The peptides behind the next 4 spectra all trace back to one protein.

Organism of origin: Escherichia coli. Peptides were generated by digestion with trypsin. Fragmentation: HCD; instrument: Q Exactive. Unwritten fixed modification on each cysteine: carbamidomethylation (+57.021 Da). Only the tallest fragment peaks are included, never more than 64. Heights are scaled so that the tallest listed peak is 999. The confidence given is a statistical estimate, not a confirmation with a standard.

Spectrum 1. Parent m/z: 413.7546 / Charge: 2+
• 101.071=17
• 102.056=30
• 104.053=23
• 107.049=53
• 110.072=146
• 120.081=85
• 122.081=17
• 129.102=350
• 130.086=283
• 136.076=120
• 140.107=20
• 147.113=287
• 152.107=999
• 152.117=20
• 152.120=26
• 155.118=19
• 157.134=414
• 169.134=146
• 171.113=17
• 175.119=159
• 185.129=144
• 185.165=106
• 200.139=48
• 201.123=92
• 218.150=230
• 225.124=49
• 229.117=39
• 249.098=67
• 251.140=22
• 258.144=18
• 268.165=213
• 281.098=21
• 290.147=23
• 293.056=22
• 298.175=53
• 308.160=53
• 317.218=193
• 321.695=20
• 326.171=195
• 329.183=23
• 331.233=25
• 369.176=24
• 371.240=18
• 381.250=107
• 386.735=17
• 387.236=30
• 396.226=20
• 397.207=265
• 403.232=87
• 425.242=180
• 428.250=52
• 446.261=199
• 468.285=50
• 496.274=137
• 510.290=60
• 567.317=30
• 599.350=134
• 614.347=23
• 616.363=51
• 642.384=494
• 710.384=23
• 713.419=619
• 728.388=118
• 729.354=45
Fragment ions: 147.113 y1 +K, 218.150 y2 +A, 317.218 y3 +V, 446.261 y4 +E, 642.384 y5 +K[Crotonyl], 321.695 y5²⁺, 713.419 y6 +A, 185.129 b2 +LA, 381.250 b3 +K[Crotonyl], 510.290 b4 +E, 129.102 y1-H2O, 130.086 y1-NH3, 200.139 y2-H2O, 201.123 y2-NH3, 428.250 y4-H2O, 157.134 a2, 171.113 internal-VA, 229.117 internal-EV, 268.165 internal-AK[Crotonyl], 298.175 internal-K[Crotonyl]E-CO, 308.160 internal-K[Crotonyl]E-H2O, 326.171 internal-K[Crotonyl]E, 397.207 internal-AK[Crotonyl]E, 425.242 internal-K[Crotonyl]EV, 496.274 internal-AK[Crotonyl]EV, 102.056 Imm-E
Call: LAK[Crotonyl]EVAK [0.99]

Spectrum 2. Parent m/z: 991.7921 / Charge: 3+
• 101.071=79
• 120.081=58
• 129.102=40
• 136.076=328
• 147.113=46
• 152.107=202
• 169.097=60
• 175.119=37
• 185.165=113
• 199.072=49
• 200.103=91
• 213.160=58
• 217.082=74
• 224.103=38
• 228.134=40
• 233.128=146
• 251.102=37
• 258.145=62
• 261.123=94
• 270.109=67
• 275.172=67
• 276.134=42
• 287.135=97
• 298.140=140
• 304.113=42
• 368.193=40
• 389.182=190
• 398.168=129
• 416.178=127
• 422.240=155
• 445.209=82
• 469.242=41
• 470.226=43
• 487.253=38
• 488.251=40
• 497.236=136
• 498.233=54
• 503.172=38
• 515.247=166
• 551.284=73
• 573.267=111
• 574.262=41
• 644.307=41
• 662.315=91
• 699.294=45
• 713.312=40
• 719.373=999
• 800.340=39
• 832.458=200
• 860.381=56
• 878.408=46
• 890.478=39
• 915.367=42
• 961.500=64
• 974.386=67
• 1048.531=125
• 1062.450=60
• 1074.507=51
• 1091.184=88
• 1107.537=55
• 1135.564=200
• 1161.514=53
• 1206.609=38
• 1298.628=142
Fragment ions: 147.113 y1 +K, 275.172 y2 +Q, 422.240 y3 +F, 551.284 y4 +E, 719.373 y6 +PA, 832.458 y7 +I, 961.500 y8 +E, 1048.531 y9 +S, 1135.564 y10 +S, 1298.628 y11 +Y, 217.082 b2 +ES, 416.178 b4 +AQ, 515.247 b5 +V, 662.315 b6 +F, 1074.507 b9 +DTK[Crotonyl], 129.102 y1-H2O, 258.145 y2-NH3, 199.072 b2-H2O, 270.109 b3-H2O, 398.168 b4-H2O, 497.236 b5-H2O, 644.307 b6-H2O, 860.381 b8-H2O, 1062.450 b19-H2O²⁺, 487.253 a5, 169.097 internal-PA, 200.103 internal-AQ, 228.134 internal-QV, 251.102 internal-YS, 276.134 internal-FQ, 287.135 internal-SAQ, 298.140 internal-PAE, 304.113 internal-SSE, 368.193 internal-K[Crotonyl]GN, 445.209 internal-PAEF, 469.242 internal-TK[Crotonyl]GN, 470.226 internal-DTK[Crotonyl]G, 573.267 internal-PAEFQ, 101.071 Imm-Q, 120.081 Imm-F, 136.076 Imm-Y
Call: ESAQVFDTK[Crotonyl]GNESDVYSSEIPAEFQK [0.99]

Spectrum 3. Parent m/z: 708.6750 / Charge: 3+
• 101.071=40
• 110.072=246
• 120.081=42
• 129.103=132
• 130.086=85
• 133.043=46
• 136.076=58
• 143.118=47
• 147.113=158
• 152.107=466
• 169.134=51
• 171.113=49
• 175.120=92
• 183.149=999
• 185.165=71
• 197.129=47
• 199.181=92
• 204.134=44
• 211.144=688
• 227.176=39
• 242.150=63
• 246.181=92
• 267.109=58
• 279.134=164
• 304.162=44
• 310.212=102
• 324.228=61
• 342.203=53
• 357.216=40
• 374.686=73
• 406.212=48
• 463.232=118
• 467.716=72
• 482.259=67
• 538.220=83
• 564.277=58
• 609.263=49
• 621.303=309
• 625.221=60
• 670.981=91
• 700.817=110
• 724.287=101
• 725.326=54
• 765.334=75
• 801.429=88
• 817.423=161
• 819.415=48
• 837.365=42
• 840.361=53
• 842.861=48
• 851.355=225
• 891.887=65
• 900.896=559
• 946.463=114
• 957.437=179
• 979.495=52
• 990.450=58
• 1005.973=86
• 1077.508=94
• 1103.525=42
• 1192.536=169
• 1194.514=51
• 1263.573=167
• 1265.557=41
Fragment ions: 147.113 y1 +K, 246.181 y2 +V, 406.212 y3 +C, 463.232 y4 +G, 564.277 y5 +T, 621.303 y6 +G, 817.423 y7 +K[Crotonyl], 946.463 y8 +E, 1077.508 y9 +M, 1192.536 y10 +D, 1263.573 y11 +A, 700.817 y12²⁺ +H, 765.334 y13²⁺ +E, 851.355 y15²⁺ +GD, 900.896 y16²⁺ +V, 957.437 y17²⁺ +I, 1005.973 y18²⁺ +P, 670.981 y18³⁺, 211.144 b2 +IP, 324.228 b3 +I, 129.103 y1-H2O, 130.086 y1-NH3, 842.861 y15-NH3²⁺, 891.887 y16-H2O²⁺, 183.149 a2, 267.109 internal-EH, 310.212 internal-PIV, 482.259 internal-PIVGD, 110.072 Imm-H, 133.043 Imm-C(cam)
Call: IPIVGDEHADMEK[Crotonyl]GTGCVK [0.99]

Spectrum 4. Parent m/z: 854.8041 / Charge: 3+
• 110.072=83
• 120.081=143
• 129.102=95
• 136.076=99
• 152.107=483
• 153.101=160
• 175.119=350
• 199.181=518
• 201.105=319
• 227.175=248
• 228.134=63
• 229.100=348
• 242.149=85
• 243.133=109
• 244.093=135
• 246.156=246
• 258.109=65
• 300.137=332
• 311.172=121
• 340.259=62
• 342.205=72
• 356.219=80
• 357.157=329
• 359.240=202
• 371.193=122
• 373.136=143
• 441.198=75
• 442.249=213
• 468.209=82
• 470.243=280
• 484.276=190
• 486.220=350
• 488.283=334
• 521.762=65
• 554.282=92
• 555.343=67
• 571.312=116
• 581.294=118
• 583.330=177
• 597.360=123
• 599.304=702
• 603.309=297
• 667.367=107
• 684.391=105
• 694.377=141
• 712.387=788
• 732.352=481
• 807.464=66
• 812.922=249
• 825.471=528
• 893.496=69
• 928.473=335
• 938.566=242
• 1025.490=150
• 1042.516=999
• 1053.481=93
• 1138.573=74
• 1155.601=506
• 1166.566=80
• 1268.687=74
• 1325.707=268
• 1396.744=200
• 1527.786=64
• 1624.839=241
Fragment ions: 175.119 y1 +R, 246.156 y2 +A, 359.240 y3 +L, 488.283 y4 +E, 603.309 y5 +D, 732.352 y6 +E, 928.473 y7 +K[Crotonyl], 1042.516 y8 +N, 521.762 y8²⁺, 1155.601 y9 +I, 1268.687 y10 +L, 1325.707 y11 +G, 1396.744 y12 +A, 1527.786 y13 +M, 1624.839 y14 +P, 812.922 y14²⁺, 227.175 b2 +II, 342.205 b3 +D, 599.304 b6 +GAE, 712.387 b7 +L, 825.471 b8 +L, 1025.490 y8-NH3, 1138.573 y9-NH3, 581.294 b6-H2O, 694.377 b7-H2O, 807.464 b8-H2O, 199.181 a2, 571.312 a6, 684.391 a7, 201.105 internal-PM-CO, 228.134 internal-IN, 229.100 internal-PM, 242.149 internal-AGL, 243.133 internal-EL, 244.093 internal-DGA, 258.109 internal-GAE, 300.137 internal-PMA, 311.172 internal-NK[Crotonyl], 340.259 internal-LLI, 356.219 internal-ELL, 357.157 internal-PMAG, 371.193 internal-GAEL, 373.136 internal-DGAE, 441.198 internal-K[Crotonyl]ED, 470.243 internal-PMAGL, 583.330 internal-PMAGLI
Call: IIDGAELLIPMAGLINK[Crotonyl]EDELAR [0.99]

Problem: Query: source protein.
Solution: Valine--tRNA ligase (valS, Q8XCB3).

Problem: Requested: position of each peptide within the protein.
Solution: IPIVGDEHADMEKGTGCVK (259-277), ESAQVFDTKGNESDVYSSEIPAEFQK (309-334), IIDGAELLIPMAGLINKEDELAR (869-891), LAKEVAK (892-898).

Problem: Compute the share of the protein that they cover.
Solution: They cover 75 of 951 residues (8%).